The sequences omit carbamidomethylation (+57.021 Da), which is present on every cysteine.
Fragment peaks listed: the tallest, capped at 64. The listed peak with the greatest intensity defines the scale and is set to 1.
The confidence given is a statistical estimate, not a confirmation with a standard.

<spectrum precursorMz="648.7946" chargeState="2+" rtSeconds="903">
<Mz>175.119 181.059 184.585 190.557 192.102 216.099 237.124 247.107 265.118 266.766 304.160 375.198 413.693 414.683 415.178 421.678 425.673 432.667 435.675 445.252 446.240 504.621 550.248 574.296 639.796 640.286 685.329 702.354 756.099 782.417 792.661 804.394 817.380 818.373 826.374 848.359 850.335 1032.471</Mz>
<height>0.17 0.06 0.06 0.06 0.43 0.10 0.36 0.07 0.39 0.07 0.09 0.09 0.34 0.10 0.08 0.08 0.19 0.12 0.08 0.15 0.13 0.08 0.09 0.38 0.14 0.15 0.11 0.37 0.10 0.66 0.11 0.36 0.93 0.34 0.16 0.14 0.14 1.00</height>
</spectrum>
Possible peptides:
1. YTSQDQQAAQ(+0.98)R (90%)
2. YTSQDQQ(+0.98)AAQR (5%)
Modifications: deamidation on Q10; Chemical formula: C52H81N17O22; Monoisotopic mass: 1295.5742 Da; Precursor error: +0.3 ppm; Cleavages seen: 8 of 10; Organism: Homo sapiens; Observed mass: 1295.575 Da; Stretches of unproven order: Y1-T2, S3-Q4
Peak annotations for the first candidate: 1032.471 y9 | 817.380 y7 | 265.118 b2 | 574.296 y5 | 702.354 y6 | 237.124 a2 | 175.119 y1 | 640.286 p-17^2 | 639.796 p-18^2 | 446.240 y4 | 685.329 y6-17 | 216.099 int SQ | 375.198 y3 | 304.160 y2 | 247.107 b2-18

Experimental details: The sample under study is from Homo sapiens. Protein amino groups acetylated, ubiquitin removed by USP2 catalytic core, freed lysine amines chemically tagged; ubiquitinated peptides isolated by COFRADIC fractionation; LC-MS/MS on Q Exactive. Recorded for this sample: run type: fraction series; strain: Jurkat; material: cell lysate; extract: ubiquitinated peptides (COFRADIC enrichment); method: Q Exactive. The enzyme used for digestion was trypsin. How were the ions fragmented? By HCD.